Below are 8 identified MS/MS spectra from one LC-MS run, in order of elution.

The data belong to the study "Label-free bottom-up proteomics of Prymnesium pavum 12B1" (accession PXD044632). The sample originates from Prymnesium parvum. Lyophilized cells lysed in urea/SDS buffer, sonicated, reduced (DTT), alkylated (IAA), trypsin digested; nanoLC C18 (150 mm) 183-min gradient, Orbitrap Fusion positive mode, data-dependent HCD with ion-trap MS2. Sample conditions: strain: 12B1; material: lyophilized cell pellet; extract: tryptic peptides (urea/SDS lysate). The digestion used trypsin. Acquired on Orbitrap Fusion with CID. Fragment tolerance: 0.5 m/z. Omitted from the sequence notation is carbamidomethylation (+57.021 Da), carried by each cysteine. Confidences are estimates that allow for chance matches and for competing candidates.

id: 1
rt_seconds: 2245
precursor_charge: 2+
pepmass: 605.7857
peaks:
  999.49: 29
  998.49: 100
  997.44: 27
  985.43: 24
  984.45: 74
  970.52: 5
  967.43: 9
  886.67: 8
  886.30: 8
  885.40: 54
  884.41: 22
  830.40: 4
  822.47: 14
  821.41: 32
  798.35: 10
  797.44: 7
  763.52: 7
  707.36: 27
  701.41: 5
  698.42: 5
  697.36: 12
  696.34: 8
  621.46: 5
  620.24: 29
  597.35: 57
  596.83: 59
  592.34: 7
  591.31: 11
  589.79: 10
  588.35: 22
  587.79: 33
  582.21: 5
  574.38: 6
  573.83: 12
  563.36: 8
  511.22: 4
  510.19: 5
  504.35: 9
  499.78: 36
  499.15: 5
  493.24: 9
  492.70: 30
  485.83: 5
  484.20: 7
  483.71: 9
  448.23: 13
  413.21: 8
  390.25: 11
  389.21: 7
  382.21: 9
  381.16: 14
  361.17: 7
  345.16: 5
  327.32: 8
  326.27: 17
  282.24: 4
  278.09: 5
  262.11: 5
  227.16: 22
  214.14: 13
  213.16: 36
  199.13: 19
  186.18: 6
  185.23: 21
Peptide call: LLYNSGDSGER
Confidence: 99%
Elemental formula: C50H79N15O20
Explained intensity: 37%
Bond coverage: 7 of 10
Protein: Tudor domain-containing protein (AB1Y20_019929, A0AB34JVS7)
Protein positions: 267-277
Fragment annotation: a2 (199.13), b2 (227.16), y5++ (282.24), y7-H2O++ (345.16), y3 (361.17), b3 (390.25), y4 (448.23), y9++ (492.70), b4 (504.35), b5-NH3 (574.38), b5 (591.31), p-H2O++ (596.83), y6 (620.24), y7 (707.36), b7 (763.52), y8 (821.41), y8 13C (822.47), y9-NH3 (967.43), y9 (984.45), y9 13C (985.43)

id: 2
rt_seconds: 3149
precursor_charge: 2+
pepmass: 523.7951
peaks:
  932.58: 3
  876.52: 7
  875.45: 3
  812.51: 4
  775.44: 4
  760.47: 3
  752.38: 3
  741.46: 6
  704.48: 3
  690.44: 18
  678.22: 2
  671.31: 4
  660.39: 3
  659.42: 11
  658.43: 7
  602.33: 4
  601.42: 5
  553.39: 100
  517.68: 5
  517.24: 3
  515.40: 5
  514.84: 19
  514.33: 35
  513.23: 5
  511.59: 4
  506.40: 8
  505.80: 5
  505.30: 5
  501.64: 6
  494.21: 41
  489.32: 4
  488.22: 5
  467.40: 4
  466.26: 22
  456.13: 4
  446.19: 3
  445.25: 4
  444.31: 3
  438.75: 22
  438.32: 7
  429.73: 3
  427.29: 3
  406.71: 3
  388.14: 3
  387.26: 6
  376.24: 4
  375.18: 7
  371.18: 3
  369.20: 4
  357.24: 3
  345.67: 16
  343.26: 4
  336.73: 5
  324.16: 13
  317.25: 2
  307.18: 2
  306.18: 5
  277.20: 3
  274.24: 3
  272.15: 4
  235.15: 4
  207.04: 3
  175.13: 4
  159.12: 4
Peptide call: GIWHPIAPR
Confidence: 99%
Elemental formula: C50H75N15O10
Explained intensity: 55%
Bond coverage: 6 of 8
Protein: magnesium chelatase (AB1Y20_016567, A0AB34ICV3)
Protein positions: 303-311
Fragment annotation: imm. W (159.12), y1 (175.13), y2 (272.15), y3 (343.26), y6++ (345.67), b3 (357.24), y7++ (438.75), a4 (466.26), b4 (494.21), p-H2O++ (514.33), y5 (553.39), y6 (690.44), b6 (704.48), b7 (775.44), y7 (876.52)

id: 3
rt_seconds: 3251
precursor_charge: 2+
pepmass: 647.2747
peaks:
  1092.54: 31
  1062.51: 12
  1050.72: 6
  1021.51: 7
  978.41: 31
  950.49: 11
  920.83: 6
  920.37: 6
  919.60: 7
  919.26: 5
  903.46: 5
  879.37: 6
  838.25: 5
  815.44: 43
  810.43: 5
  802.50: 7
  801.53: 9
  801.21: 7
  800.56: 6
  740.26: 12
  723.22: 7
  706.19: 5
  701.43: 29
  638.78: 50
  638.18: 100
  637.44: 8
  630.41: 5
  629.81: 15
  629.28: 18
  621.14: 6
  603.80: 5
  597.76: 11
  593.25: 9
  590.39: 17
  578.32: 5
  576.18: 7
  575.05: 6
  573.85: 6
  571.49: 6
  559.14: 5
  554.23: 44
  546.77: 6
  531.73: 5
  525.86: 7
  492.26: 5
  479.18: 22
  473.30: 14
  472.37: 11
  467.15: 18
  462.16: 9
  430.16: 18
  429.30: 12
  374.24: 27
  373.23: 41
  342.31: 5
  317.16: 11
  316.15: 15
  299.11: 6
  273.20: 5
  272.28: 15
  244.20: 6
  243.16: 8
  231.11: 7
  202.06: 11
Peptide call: NSNYNFSYER
Confidence: 99%
Elemental formula: C56H76N16O20
Explained intensity: 48%
Bond coverage: 7 of 9
Protein: arginine--tRNA ligase (AB1Y20_016477, A0AB34IFZ3)
Protein positions: 524-533
Fragment annotation: b2 (202.06), b3-NH3 (299.11), b3 (316.15), b4-NH3 (462.16), y3 (467.15), b4 (479.18), y8++ (546.77), y4 (554.23), b5-NH3 (576.18), y9++ (590.39), b5 (593.25), p-H2O++ (638.18), y5 (701.43), b6-NH3 (723.22), b6 (740.26), b7-NH3 (810.43), y6 (815.44), y7 (978.41), y8 (1092.54)

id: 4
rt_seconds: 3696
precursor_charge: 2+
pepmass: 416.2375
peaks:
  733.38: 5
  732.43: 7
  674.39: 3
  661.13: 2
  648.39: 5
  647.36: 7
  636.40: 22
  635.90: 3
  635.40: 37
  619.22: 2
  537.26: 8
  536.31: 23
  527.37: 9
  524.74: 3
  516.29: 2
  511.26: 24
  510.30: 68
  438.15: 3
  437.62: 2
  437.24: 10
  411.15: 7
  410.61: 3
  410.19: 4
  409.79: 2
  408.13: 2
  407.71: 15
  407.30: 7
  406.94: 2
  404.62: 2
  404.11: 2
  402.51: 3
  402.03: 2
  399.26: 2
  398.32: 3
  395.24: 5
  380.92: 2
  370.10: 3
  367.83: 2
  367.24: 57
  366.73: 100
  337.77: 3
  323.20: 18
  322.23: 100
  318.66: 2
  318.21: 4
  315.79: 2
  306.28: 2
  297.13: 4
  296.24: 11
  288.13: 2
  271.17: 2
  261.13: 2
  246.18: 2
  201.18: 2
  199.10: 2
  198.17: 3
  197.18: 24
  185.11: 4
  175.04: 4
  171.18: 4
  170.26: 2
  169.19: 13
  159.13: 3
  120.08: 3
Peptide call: VPVVDFR
Confidence: 99%
Elemental formula: C39H62N10O10
Explained intensity: 66%
Bond coverage: 6 of 6
Protein: Coatomer subunit gamma (AB1Y20_008390, A0AB34IQC3)
Protein positions: 811-817
Fragment annotation: imm. F (120.08), a2 (169.19), y1 (175.04), b2 (197.18), b3 (296.24), y5++ (318.21), y2 (322.23), y6++ (366.73), b4 (395.24), p-H2O++ (407.30), y3 (437.24), b5 (510.30), b5 13C (511.26), y4 (536.31), y4 13C (537.26), y5 (635.40), y6 (732.43)

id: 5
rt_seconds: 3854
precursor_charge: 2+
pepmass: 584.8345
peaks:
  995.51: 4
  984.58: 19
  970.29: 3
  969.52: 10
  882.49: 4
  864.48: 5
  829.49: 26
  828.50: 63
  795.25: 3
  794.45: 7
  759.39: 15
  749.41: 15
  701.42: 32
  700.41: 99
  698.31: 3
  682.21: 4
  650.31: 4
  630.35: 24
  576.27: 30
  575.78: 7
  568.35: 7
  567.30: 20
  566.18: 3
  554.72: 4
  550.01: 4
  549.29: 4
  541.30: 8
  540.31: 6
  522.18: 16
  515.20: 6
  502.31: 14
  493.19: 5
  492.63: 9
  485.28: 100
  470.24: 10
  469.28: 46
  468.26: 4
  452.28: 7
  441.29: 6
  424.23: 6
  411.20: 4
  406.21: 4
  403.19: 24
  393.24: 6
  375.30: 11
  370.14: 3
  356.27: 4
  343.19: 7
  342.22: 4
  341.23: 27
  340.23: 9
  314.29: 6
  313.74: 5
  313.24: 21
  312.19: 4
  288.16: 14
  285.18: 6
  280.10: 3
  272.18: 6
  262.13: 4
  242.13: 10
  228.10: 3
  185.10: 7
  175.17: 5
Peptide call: ALGVQPEVLSR
Confidence: 99%
Elemental formula: C51H89N15O16
Explained intensity: 47%
Bond coverage: 7 of 10
Protein: TIR domain-containing protein (AB1Y20_009135, A0AB34K170)
Protein positions: 551-561
Fragment annotation: y1 (175.17), b2 (185.10), b3 (242.13), y2 (262.13), a4 (313.24), b4 (341.23), y3 (375.30), a5 (441.29), b5-NH3 (452.28), b5 (469.28), b5 13C (470.24), y6 (700.41), y6 13C (701.42), b8 (794.45), b8 13C (795.25), y7 (828.50), y7 13C (829.49), y9 (984.58)

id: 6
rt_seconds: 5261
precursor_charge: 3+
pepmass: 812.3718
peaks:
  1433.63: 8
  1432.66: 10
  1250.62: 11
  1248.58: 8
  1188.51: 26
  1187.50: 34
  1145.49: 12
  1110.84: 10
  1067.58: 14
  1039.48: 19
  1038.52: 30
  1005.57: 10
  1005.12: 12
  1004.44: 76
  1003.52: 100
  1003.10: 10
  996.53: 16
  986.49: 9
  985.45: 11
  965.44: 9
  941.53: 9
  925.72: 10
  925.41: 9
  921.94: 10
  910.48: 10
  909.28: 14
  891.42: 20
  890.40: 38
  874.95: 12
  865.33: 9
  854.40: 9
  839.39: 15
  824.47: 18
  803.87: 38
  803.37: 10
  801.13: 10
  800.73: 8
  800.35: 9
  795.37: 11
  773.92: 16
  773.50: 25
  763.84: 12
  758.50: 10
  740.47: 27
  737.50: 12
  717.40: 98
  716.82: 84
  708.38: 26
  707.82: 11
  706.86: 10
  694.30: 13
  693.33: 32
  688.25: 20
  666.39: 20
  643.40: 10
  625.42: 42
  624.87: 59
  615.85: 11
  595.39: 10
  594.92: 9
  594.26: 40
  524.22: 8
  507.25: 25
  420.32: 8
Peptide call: VVQDDMSDLPSPIETDVSSDASK
Confidence: 90%
Elemental formula: C100H163N25O43S
Explained intensity: 54%
Bond coverage: 11 of 22
Protein: Methyl-accepting transducer domain-containing protein (AB1Y20_013149, A0AB34IMR1)
Protein positions: 1732-1754
Fragment annotation: y4 (420.32), y5 (507.25), y6 (594.26), y12++ (624.87), b6 (688.25), y7 (693.33), y7 13C (694.30), y14++ (716.82), b14++ (763.84), y15++ (773.50), b8 (890.40), y9 (909.28), y9 13C (910.48), b18++ (965.44), b9-H2O (985.45), b9 (1003.52), b9 13C (1004.44), y10 (1038.52), y10 13C (1039.48), b22++ (1145.49), b11 (1187.50), b11 13C (1188.51), y12 (1248.58), y14 (1432.66), y14 13C (1433.63)

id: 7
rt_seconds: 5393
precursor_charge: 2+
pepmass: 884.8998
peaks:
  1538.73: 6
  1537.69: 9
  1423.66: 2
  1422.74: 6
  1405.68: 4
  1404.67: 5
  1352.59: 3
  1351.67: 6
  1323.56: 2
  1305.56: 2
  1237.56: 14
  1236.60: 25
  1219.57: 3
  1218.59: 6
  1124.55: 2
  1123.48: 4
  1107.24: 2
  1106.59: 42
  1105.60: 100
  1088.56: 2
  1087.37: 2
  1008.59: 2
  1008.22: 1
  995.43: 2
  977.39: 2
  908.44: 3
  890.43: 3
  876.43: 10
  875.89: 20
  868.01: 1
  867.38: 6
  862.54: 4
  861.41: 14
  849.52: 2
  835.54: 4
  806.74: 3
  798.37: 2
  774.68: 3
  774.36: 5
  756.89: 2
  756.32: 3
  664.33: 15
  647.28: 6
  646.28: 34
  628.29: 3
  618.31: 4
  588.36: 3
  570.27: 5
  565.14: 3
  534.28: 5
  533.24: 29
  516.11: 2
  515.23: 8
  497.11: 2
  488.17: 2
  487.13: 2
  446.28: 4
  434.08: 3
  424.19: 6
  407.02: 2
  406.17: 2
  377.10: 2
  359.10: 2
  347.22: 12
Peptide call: VGTCDMPFSQLSVDGR
Confidence: 99%
Elemental formula: C73H117N21O26S2
Explained intensity: 77%
Bond coverage: 9 of 15
Protein: Glutathione-disulfide reductase (AB1Y20_006592, A0AB34J089)
Protein positions: 32-47
Fragment annotation: y3 (347.22), y4 (446.28), b5-H2O (515.23), b5-H2O 13C (516.11), b5 or y5 (533.24), y6-H2O (628.29), b6-H2O or y6 (646.28), b6 (664.33), y7 (774.36), y15++ (835.54), y8 (861.41), y8 13C (862.54), p-H2O++ (875.89), b8-H2O (890.43), b8 (908.44), b9-H2O (977.39), b9 (995.43), y10 (1105.60), y10 13C (1106.59), b10 (1123.48), b10 13C (1124.55), y11 or b11 (1236.60), b12-H2O (1305.56), b12 (1323.56), y12 (1351.67), y12 13C (1352.59), b13-H2O (1404.67), b13 (1422.74), b13 13C (1423.66), b14 (1537.69), b14 13C (1538.73)

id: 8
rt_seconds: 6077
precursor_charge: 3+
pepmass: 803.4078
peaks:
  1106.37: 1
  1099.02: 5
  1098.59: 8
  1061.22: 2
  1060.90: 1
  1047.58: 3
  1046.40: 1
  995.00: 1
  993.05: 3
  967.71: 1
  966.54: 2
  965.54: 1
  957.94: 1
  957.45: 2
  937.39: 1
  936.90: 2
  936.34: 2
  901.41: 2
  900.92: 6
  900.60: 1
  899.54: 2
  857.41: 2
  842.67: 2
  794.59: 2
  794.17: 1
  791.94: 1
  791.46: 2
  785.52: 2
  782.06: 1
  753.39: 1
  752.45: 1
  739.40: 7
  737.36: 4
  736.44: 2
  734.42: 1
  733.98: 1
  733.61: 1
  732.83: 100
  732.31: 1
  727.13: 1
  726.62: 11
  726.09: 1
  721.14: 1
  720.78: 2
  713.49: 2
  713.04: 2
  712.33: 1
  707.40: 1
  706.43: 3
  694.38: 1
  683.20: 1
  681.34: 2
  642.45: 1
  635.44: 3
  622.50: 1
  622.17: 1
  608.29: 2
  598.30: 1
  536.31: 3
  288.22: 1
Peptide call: LVPNALSDPNDFGSLADLHGISR
Confidence: 90%
Elemental formula: C105H166N30O35
Explained intensity: 57%
Bond coverage: 3 of 22
Protein: GHMP kinase N-terminal domain-containing protein (AB1Y20_001671, A0AB34KCB5)
Protein positions: 323-345
Fragment annotation: y21-H2O+++ (726.62), y21+++ (732.83), y17++ (900.92), y19++ (993.05), y21++ (1098.59)